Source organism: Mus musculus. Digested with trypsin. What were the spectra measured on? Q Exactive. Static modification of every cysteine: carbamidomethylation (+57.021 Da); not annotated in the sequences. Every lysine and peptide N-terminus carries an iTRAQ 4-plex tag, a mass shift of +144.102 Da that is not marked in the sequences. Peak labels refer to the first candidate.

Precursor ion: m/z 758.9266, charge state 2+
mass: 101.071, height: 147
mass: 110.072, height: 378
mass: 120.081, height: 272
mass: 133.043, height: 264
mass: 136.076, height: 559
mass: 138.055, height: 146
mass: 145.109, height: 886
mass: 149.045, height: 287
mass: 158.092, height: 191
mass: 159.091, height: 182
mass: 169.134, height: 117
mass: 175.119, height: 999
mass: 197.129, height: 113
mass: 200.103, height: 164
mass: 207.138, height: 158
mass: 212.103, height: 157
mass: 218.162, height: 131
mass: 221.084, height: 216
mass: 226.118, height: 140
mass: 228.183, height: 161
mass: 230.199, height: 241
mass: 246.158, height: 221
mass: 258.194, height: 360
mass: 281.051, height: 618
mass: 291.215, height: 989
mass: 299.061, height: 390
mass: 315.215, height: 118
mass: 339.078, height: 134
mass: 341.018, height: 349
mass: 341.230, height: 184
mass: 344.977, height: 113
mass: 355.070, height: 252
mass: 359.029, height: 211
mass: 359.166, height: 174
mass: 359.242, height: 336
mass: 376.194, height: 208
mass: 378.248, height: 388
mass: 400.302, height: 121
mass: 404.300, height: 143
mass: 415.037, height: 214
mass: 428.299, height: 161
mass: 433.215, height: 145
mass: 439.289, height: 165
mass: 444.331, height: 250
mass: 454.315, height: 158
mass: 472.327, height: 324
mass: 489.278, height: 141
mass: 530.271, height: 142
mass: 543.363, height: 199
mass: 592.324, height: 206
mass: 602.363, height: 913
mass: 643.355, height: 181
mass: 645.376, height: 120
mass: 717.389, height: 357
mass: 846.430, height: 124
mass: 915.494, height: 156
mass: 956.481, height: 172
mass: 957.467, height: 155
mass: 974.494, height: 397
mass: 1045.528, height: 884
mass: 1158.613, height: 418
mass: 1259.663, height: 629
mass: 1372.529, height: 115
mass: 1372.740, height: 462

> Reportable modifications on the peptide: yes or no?
No, none to report.

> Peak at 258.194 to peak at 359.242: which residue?
The spacing comes out at 101.048. That corresponds to threonine (T), residue mass 101.048.

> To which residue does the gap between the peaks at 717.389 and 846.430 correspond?
The observed gap, 129.041, agrees with the residue mass of glutamate (E), 129.043.

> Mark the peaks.
immonium Q at 101.071 | intact tag at 145.109 | y1-NH3 at 158.092 | y1 at 175.119 | AQ internal at 200.103 | a1 at 230.199 | b1 at 258.194 | b2-H2O at 341.230 | y3-NH3 at 359.166 | b2 at 359.242 | y3 at 376.194 | a3 at 444.331 | b3-H2O at 454.315 | b3 at 472.327 | y4 at 489.278 | b4 at 543.363 | y5 at 602.363 | y6 at 717.389 | y7 at 846.430 | b7 at 915.494 | y8-H2O at 956.481 | y8-NH3 at 957.467 | y8 at 974.494 | y9 at 1045.528 | y10 at 1158.613 | y11 at 1259.663

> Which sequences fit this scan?
LTLAQEDLISNR
Assignment confidence: 99%

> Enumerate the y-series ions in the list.
y1, y3, y4, y5, y6, y7, y8, y9, y10 and y11.

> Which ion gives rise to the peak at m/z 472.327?
At m/z 472.327: b3, corresponding to the first 3 residues (LTL), charge 1+.

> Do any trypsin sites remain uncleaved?
Missed cleavages: none.